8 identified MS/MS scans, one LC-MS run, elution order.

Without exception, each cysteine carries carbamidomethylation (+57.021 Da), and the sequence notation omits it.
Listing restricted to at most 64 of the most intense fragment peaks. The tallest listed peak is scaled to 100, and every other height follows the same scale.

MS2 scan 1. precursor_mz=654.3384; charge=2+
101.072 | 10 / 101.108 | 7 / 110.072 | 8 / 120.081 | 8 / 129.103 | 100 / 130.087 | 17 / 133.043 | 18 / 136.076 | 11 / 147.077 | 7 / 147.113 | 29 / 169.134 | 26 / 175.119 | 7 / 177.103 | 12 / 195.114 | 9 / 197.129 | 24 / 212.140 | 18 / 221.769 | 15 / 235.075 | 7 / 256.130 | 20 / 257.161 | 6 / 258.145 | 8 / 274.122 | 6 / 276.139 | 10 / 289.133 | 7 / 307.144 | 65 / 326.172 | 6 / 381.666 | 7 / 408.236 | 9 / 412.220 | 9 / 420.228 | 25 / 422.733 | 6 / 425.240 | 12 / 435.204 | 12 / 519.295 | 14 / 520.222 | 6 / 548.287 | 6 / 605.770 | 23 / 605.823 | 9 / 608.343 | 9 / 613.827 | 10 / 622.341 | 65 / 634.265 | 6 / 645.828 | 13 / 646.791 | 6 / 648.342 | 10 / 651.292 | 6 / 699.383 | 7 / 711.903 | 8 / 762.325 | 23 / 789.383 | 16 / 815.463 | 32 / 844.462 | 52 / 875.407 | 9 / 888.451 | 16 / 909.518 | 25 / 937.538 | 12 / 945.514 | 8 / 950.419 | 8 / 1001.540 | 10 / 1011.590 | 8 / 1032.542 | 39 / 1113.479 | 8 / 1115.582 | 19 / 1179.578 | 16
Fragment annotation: y1 +K (147.113); y2 +C (307.144); y3 +L (420.228); y4 +V (519.295); y5 +E (648.342); y7 +PV (844.462); y7++ (422.733); y8 +T (945.514); y9 +S (1032.542); y10 +M(ox) (1179.578); b2 +KM(ox) (276.139); b7 (789.383); b8 +V (888.451); b9 +L (1001.540); y1-H2O (129.103); y1-NH3 (130.087); y2-H2O (289.133); y10-CH4SO (1115.582); b2-CH4SO (212.140); b9-CH4SO (937.538); a1 (101.108); prec-CH4SO++ (622.341); prec-NH3++ (645.828); internal-PVE (326.172); internal-PVEV (425.240); immonium C(cam) (133.043)
Rank 1: KM(ox)STPVEVLCK, firm
Mods: oxidation on M2
Share of listed intensity explained: 59%
Bonds covered: 9 of 10

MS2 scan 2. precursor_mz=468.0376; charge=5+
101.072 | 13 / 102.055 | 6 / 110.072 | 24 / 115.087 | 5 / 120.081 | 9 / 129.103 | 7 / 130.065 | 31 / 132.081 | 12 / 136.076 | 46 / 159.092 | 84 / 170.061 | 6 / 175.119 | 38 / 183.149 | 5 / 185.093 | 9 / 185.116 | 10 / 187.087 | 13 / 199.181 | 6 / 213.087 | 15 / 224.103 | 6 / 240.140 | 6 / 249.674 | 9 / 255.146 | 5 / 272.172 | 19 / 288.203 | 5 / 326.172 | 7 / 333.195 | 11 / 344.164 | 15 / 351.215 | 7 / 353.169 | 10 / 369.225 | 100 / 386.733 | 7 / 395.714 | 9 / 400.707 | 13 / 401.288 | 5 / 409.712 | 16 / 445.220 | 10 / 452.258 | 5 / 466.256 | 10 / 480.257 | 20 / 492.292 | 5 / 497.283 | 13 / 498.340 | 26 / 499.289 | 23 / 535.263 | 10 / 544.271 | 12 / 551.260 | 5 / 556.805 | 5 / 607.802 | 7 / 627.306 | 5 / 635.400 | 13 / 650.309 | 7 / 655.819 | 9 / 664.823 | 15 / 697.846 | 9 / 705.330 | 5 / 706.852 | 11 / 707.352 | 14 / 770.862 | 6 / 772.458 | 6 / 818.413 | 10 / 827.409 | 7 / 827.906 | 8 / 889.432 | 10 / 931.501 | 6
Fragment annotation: y1 +R (175.119); y2 +L (288.203); y3 +L (401.288); y4 +P (498.340); y4++ (249.674); y5 +H (635.400); y6 +H (772.458); y6++ (386.733); y8++ +PQ (499.289); y8+++ (333.195); y9++ +D (556.805); b6 (705.330); b6++ (353.169); b7 +I (818.413); b7++ (409.712); b8 +I (931.501); b8++ (466.256); b6-H2O++ (344.164); b7-H2O++ (400.707); immonium Q (101.072); immonium E (102.055); immonium H (110.072); immonium Y (136.076)
Rank 1: HLEHSTIIYEDPQHHPLLR via the M+1 peak, good
Mods: none
Share of listed intensity explained: 36%
Bonds covered: 11 of 18
Source protein: DDB1- and CUL4-associated factor 7 (DCAF7, P61962)
Location: 208-226

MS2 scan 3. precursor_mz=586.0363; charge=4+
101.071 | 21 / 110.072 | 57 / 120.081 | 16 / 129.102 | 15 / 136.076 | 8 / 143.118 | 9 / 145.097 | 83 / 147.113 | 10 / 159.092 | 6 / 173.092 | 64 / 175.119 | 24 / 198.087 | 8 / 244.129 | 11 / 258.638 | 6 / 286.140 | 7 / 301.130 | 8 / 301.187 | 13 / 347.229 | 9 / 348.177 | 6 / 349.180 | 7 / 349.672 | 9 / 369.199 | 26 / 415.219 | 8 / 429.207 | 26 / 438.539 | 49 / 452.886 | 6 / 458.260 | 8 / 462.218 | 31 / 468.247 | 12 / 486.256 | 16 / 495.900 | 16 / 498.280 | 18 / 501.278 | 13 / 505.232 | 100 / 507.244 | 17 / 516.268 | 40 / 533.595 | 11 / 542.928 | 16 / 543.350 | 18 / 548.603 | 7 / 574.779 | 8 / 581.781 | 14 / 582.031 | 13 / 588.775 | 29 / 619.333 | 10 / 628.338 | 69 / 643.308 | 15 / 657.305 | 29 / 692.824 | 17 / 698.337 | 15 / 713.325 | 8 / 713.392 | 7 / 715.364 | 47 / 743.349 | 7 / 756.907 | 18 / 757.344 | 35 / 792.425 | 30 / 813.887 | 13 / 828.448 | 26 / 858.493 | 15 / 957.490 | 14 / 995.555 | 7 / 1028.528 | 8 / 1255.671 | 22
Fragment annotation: y1 +R (175.119); y3 +GH (369.199); y4 +F (516.268); y4++ (258.638); y6 +QA (715.364); y7 +I (828.448); y8 +E (957.490); y9 +A (1028.528); b4 (501.278); b8++ (507.244); b9++ +Y (588.775); b10++ +H (657.305); b10+++ (438.539); b11++ +A (692.824); b11+++ (462.218); b12++ +E (757.344); b12+++ (505.232); b13++ +I (813.887); b13+++ (542.928); y6-NH3 (698.337); y6-NH3++ (349.672); y10-NH3++ (574.779); b6-NH3++ (348.177); prec-NH3++++ (581.781); internal-NW (301.130); immonium Q (101.071); immonium H (110.072); immonium F (120.081); immonium Y (136.076); immonium W (159.092); prec-NH3++++ M+1 (582.031)
Rank 1: RSEKPNWDYHAEIQAFGHR, firm
Mods: none
Share of listed intensity explained: 55%
Bonds covered: 10 of 18
Source protein: Large ribosomal subunit protein mL44 (MRPL44, Q9H9J2)
Location: 60-78

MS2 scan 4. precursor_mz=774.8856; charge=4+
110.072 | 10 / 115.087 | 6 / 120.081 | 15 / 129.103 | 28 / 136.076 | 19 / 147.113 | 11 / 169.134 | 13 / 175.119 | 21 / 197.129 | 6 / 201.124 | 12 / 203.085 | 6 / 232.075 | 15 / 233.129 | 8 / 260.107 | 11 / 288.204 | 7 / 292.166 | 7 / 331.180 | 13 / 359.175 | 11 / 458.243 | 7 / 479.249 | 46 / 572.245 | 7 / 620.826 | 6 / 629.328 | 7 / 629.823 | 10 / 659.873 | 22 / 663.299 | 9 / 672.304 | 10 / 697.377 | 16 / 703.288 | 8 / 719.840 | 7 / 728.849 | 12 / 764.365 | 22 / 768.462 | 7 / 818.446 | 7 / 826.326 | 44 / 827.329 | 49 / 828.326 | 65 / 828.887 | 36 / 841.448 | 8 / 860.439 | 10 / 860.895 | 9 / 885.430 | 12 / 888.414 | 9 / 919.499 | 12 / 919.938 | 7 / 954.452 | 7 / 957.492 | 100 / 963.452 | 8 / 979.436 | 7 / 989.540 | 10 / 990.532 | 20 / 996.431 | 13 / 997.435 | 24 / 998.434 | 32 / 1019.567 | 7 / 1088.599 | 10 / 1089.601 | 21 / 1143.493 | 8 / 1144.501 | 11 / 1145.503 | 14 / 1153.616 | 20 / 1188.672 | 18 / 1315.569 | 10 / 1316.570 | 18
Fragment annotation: y1 +R (175.119); y6 (697.377); y6+++ (233.129); y7 +Y (860.439); y8 +P (957.492); y8++ (479.249); y10 +PV (1153.616); y11++ +S (620.826); b2 +YK (292.166); b9 (1143.493); b9++ (572.245); b11++ +IS (672.304); b12++ +L (728.849); b13++ +A (764.365); b14++ +E (828.887); b15++ +L (885.430); b11-H2O++ (663.299); b12-H2O++ (719.840); b16-H2O++ (919.938); b17-H2O++ (963.452); immonium H (110.072); immonium Y (136.076); b9 M+1 (1144.501); b9 M+2 (1145.503)
Rank 1: YKHPSHDYDISLAELSSPVPYTNAVHR, firm
Mods: none
Share of listed intensity explained: 41%
Bonds covered: 13 of 26
Source protein: Transmembrane protease serine 11E (TMPRSS11E, Q9UL52)
Location: 269-295

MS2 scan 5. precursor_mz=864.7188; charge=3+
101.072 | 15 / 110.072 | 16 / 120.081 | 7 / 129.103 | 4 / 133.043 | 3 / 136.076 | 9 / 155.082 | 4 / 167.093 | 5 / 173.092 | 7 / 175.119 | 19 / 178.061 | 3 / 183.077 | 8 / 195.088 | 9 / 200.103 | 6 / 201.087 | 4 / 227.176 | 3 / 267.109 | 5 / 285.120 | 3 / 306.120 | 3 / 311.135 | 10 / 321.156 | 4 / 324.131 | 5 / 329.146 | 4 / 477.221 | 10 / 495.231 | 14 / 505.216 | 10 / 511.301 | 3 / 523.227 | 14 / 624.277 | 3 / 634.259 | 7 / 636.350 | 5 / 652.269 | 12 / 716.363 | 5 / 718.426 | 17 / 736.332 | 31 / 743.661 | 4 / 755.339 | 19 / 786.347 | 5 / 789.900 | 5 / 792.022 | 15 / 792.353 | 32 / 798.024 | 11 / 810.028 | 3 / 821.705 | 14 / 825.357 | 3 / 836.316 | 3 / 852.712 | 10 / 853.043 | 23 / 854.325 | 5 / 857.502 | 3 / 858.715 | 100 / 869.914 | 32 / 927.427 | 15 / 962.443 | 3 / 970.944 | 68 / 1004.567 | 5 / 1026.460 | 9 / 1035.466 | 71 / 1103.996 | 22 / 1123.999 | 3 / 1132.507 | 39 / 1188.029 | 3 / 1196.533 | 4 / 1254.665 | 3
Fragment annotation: y1 +R (175.119); y6 (718.426); y8++ +FR (511.301); y10++ +SY (636.350); y11++ +C (716.363); y12++ +F (789.900); y13++ +C (869.914); y14++ +D (927.427); y15++ +S (970.944); y16++ +E (1035.466); y17++ +H (1103.996); y18++ +G (1132.507); y18+++ (755.339); y19++ +Q (1196.533); y19+++ (798.024); y20+++ +A (821.705); b2 +EA (201.087); b3 +Q (329.146); b5 +GH (523.227); b6 +E (652.269); b8 +SD (854.325); y2-NH3 (321.156); y7-NH3 (857.502); y8-NH3 (1004.567); y10-NH3 (1254.665); y16-H2O++ (1026.460); y18-NH3++ (1123.999); y19-NH3++ (1188.029); b2-H2O (183.077); b3-H2O (311.135); b5-H2O (505.216); b6-H2O (634.259); b8-H2O (836.316); a2 (173.092); a5 (495.231); a6 (624.277); prec-H2O+++ (858.715); internal-PG (155.082); internal-GH-CO (167.093); internal-GH (195.088); internal-AQ (200.103); internal-II (227.176); internal-HE (267.109); internal-GHE-H2O (306.120); internal-GHE (324.131); immonium Q (101.072); immonium H (110.072); immonium F (120.081); immonium C(cam) (133.043); immonium Y (136.076)
Rank 1: EAQGHESDCFCSYFRPGIIYR, firm
Mods: only the fixed ones
Share of listed intensity explained: 82%
Bonds covered: 14 of 20
Source protein: Villin-like protein (VILL, O15195)
Location: 96-116

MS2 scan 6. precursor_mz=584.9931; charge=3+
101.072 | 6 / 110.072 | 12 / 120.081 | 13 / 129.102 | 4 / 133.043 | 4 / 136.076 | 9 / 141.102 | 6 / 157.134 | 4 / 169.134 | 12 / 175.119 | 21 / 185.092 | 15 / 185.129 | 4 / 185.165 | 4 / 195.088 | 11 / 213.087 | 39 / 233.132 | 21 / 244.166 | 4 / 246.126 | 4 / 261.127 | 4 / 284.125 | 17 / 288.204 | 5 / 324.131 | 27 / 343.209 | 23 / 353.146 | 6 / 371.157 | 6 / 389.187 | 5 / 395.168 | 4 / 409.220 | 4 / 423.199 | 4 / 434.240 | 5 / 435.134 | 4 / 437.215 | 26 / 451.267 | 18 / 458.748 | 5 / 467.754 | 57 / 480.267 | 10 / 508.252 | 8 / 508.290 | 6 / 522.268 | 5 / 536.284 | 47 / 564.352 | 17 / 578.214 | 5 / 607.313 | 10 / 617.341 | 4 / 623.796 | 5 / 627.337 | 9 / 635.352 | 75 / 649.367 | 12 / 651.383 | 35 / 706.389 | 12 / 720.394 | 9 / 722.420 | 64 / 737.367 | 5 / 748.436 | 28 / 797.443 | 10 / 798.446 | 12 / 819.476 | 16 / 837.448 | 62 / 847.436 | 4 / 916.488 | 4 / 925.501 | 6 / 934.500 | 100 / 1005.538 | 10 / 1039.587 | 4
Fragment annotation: y1 +R (175.119); y2 +I (288.204); y3 +Y (451.267); y4 +L (564.352); y5 +S (651.383); y6 +A (722.420); y7 +D (837.448); y8 +P (934.500); y8++ (467.754); y9 +A (1005.538); b2 +GH (195.088); b3 +E (324.131); b4 +I (437.215); b5 +V (536.284); b6 +V (635.352); b7 +L (748.436); b8 +A (819.476); y3-NH3 (434.240); y8-H2O (916.488); y8-H2O++ (458.748); b6-H2O (617.341); a4 (409.220); a5 (508.290); internal-LA-CO (157.134); internal-PD-CO (185.092); internal-LA (185.129); internal-PD (213.087); internal-APD (284.125); internal-PDAS (371.157); immonium H (110.072); immonium Y (136.076)
Rank 1: GHEIVVLAPDASLYIR, firm
Mods: none
Share of listed intensity explained: 75%
Bonds covered: 14 of 15
Source protein: UDP-glucuronosyltransferase 1A1 (UGT1A1, P22309)
Location: 54-69

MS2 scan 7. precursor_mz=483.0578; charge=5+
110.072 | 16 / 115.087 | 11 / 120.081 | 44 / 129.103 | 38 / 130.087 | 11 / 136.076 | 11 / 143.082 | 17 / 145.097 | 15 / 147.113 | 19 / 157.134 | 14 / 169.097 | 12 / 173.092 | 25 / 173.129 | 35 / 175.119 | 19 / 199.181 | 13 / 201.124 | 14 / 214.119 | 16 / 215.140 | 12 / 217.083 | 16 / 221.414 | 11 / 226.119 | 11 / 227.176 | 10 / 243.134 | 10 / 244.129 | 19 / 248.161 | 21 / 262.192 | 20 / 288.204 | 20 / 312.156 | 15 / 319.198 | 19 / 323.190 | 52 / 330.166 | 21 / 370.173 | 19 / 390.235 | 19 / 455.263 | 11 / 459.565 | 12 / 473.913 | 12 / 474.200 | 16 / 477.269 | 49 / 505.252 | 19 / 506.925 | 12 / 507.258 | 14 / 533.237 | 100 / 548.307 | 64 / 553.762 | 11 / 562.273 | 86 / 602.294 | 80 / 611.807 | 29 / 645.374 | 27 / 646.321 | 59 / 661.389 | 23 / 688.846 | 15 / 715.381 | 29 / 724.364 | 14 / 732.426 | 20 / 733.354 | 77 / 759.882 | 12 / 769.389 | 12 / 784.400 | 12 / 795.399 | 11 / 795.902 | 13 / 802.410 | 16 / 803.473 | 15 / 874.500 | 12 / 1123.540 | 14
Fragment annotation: y1 +K (147.113); y2 +T (248.161); y3 +A (319.198); y4 +A (390.235); y5 +S (477.269); y6 +A (548.307); y7 +L (661.389); y8 +A (732.426); y10 +AA (874.500); b9++ (505.252); b10 +N (1123.540); b10++ (562.273); b11++ +V (611.807); y1-H2O (129.103); y1-NH3 (130.087); b10-NH3++ (553.762); b13-H2O++ (688.846); b14-H2O++ (724.364); b15-H2O++ (759.882); b16-H2O++ (795.399); internal-AAA (214.119); internal-ATA-H2O (226.119); internal-ATA (244.129); internal-EIS-H2O (312.156); internal-EIS (330.166); immonium H (110.072); b16-H2O++ M+1 (795.902)
Rank 1: KVEHEISEGNVATAAAAALASAATK via the M+1 peak, good
Mods: none
Share of listed intensity explained: 41%
Bonds covered: 12 of 24
Source protein: SWI/SNF complex subunit SMARCC1 (SMARCC1, Q92922)
Location: 856-880

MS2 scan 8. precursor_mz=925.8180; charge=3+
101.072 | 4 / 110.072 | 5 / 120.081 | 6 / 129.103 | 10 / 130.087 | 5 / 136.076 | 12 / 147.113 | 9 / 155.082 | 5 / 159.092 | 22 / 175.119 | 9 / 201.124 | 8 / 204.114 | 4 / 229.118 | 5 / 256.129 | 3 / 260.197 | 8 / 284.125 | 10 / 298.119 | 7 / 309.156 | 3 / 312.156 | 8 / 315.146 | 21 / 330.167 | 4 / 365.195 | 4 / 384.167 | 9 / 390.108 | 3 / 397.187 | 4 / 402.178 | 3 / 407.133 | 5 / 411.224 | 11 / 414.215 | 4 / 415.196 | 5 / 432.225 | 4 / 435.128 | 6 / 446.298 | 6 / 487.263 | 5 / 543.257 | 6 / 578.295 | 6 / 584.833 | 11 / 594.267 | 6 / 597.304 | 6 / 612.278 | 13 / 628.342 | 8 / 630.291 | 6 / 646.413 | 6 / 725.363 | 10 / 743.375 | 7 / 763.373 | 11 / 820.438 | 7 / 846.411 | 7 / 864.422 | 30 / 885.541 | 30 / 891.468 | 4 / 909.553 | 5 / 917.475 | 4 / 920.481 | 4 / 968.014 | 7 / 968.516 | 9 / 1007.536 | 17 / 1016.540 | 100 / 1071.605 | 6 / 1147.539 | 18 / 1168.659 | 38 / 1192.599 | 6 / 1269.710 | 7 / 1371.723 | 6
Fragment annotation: y1 +K (147.113); y2 +L (260.197); y4 +SV (446.298); y6 +SL (646.413); y9 +PAA (885.541); y11 +GE (1071.605); y12 +P (1168.659); y12++ (584.833); y13 +T (1269.710); y20++ (968.014); y21++ +P (1016.540); b2 +EV (229.118); b3 +W (415.196); b4 +Q (543.257); b5 +S (630.291); b6 +L (743.375); b11 (1192.599); y1-H2O (129.103); y1-NH3 (130.087); y21-H2O++ (1007.536); b3-H2O (397.187); b5-H2O (612.278); b6-H2O (725.363); a2 (201.124); internal-PG (155.082); internal-GPT (256.129); internal-PGE (284.125); internal-WQ (315.146); internal-WQS-H2O (384.167); internal-WQS (402.178); internal-VWQ (414.215); internal-PPGPTQ (578.295); immonium Q (101.072); immonium W (159.092); y20++ M+1 (968.516)
Rank 1: EVWQSLPPGPTQGQTPGEPAASLSVLK via the M+1 peak, good
Mods: none
Share of listed intensity explained: 67%
Bonds covered: 15 of 26
Source protein: Ribonuclease P protein subunit p25 (RPP25, Q9BUL9)
Location: 104-130

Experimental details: The material is from Homo sapiens. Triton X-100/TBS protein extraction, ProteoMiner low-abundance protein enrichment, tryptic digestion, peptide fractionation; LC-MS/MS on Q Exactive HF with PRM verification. The sample: material: bladder tissue; method: LC-MS/MS, Q Exactive HF. The peptides result from digestion with trypsin. For these spectra the fragmentation method was HCD.